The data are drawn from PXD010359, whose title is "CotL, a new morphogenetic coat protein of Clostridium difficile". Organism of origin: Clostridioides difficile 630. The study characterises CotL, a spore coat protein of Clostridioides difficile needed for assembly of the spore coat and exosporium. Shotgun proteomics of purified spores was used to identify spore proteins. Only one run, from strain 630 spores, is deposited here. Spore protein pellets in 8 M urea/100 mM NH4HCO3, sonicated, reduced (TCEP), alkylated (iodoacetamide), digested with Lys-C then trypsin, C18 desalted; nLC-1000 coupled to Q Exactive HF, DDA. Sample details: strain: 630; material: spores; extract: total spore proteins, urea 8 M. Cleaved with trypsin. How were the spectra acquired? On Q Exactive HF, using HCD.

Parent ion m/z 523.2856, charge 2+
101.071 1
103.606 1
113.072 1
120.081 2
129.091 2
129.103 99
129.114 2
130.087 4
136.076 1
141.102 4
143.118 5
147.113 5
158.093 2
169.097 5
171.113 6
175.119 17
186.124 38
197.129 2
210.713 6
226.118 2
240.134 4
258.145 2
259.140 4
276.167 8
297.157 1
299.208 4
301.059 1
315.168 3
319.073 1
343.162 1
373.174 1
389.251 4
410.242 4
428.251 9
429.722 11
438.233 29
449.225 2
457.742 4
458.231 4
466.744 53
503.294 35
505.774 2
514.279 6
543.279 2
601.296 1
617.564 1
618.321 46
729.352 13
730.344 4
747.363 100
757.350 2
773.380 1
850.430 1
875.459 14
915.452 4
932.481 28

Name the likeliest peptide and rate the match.
LGKEDNLTR (prob. 99%)

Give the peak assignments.
175.119 y1
276.167 y2
389.251 y3
503.294 y4
618.321 y5
747.363 y6
875.459 y7
438.233 y7(2+)
932.481 y8
466.744 y8(2+)
171.113 b2
299.208 b3
428.251 b4
543.279 b5
158.093 y1-NH3
259.140 y2-NH3
601.296 y5-NH3
729.352 y6-H2O
730.344 y6-NH3
429.722 y7-NH3(2+)
915.452 y8-NH3
457.742 y8-H2O(2+)
458.231 y8-NH3(2+)
410.242 b4-H2O
143.118 a2
514.279 prec-H2O(2+)
186.124 GK internal
240.134 KE-H2O internal
258.145 KE internal
297.157 GKE-H2O internal
315.168 GKE internal
343.162 DNL internal
373.174 KED internal
129.114 R immonium

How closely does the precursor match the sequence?
+0.3 ppm, based on a calculated m/z of 523.2855.